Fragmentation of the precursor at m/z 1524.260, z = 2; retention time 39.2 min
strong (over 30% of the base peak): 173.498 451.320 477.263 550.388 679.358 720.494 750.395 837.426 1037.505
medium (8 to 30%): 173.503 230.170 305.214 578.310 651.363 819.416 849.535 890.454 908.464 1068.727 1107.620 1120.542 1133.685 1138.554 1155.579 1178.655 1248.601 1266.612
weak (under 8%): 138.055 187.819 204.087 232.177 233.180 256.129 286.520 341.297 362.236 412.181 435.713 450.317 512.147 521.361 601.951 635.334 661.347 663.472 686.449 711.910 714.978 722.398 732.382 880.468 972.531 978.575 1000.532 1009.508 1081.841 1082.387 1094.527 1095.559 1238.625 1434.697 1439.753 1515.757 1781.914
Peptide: (+304.21)-GDTTASAETQPASSSSSAEEEGIVK(+304.21)
Confidence: 99%
Mods: a TMTpro tag on the N-terminus and a TMTpro tag on K25 | Chemical formula: C113[13C]14H209N29[15N]4O52 | Share of listed intensity explained: 75% | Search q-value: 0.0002
Peaks accounted for: int. PAS = 256.129, whole tag = 305.214, b(1) = 362.236, y(1) = 451.320, b(2) = 477.263, y(2) = 550.388, b(3) = 578.310, a(4) = 651.363, b(4)-H2O = 661.347, y(3) = 663.472, b(4) = 679.358, y(4) = 720.494, a(5) = 722.398, b(5)-H2O = 732.382, b(5) = 750.395, b(6)-H2O = 819.416, b(6) = 837.426, y(5) = 849.535, a(7) = 880.468, b(7)-H2O = 890.454, b(7) = 908.464, y(6) = 978.575, a(8) = 1009.508, b(8) = 1037.505, y(7) = 1107.620, b(9)-H2O = 1120.542, b(9) = 1138.554, y(8) = 1178.655, a(10) = 1238.625, b(10)-H2O = 1248.601, b(10) = 1266.612, b(12) = 1434.697, y(11) = 1439.753, parent-NH3^2+ = 1515.757, y(15) = 1781.914

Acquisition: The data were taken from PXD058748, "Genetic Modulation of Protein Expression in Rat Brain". The sample was taken from Rattus norvegicus. Sample details: material: whole brain. The digesting enzyme was trypsin. MS instrument: Orbitrap Fusion | fragmentation: HCD.